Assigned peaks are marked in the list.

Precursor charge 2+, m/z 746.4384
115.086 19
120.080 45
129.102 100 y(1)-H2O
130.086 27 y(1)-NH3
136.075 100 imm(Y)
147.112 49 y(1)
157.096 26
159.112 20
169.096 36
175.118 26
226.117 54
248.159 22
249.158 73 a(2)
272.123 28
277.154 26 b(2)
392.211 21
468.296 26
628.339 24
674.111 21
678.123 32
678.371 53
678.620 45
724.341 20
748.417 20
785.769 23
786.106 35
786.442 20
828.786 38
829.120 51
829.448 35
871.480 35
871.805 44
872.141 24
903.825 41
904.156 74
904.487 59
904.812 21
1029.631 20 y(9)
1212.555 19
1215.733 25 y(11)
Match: YISVLQTQVSLLK, toss-up, 40%

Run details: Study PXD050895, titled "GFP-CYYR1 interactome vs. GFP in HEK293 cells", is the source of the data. The biological material was derived from Homo sapiens. Proteins were subjected to digestion with trypsin. These are HCD spectra acquired on Q Exactive HF-X.